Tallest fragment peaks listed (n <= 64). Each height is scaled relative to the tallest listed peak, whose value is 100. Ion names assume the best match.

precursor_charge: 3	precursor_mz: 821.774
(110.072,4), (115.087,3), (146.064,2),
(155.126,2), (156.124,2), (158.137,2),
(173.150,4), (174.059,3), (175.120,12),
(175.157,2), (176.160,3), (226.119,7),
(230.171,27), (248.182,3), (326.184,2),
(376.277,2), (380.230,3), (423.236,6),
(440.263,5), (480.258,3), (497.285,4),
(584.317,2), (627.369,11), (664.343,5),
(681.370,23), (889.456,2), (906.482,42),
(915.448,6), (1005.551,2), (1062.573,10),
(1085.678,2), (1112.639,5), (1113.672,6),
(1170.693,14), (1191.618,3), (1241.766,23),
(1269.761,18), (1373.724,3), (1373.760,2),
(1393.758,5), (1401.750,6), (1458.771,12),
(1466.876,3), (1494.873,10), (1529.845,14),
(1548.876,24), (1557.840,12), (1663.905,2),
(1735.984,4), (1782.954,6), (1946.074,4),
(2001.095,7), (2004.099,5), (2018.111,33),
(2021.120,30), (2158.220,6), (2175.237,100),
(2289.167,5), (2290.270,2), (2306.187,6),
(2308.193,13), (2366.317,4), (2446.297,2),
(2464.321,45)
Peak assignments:
mz,ion
146.06,a1
174.06,b1
175.12,y1
226.12,int. PQ
230.17,whole tag
326.18,y3-NH3
423.24,y4-NH3
440.26,y4
480.26,y5-NH3
497.29,y5
584.32,y6
627.37,int. DPGK(tmt)
664.34,y7-NH3
681.37,y7
889.46,y9-NH3
906.48,y9
915.45,b6
1005.55,y10
1062.57,y11
1113.67,int. PGK(tmt)DK(tmt)E
1191.62,y12
1373.76,a8
1401.75,b8
1458.77,b9
1529.85,a10
1548.88,y13
1557.84,b10
1663.91,y14
1782.95,b12
2158.22,y17-NH3
2175.24,y17
2290.27,y18
Sequences that fit:
- (ac)-MDPGK(tmt)DK(tmt)EGVPQPSGPPAR | 99%
PTMs: acetylation on the N-terminus, a TMT 6/10/11-plex tag on K5 and a TMT 6/10/11-plex tag on K7
Chemical formula: C101[13C]8H177N27[15N]2O33S
Calculated monoisotopic mass: 2462.2993 Da
Intensity explained: 58%
Bond coverage: 13 of 18
Protein's organism: Homo sapiens
Neutral mass: 2462.300 Da
Order not fixed by the main ion series: P3-K5, P11-Q12, P16-A18

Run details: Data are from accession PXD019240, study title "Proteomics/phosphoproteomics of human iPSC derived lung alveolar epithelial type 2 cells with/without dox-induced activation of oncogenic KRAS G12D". The analysed material came from Homo sapiens. Sample details: strain: iPSC line with NKX2-1 GFP and SFTPC tdTomato reporters; material: iPSC-derived alveolar epithelial type 2 cells; genotype: doxycycline-inducible KRAS G12D in AAVS1; extract: whole proteome; tmt mix: doxycycline vs vehicle. The digesting enzyme was trypsin. The peptides were measured on Q Exactive HF-X. The software merged each recognised isotope cluster into one peak at charge 1.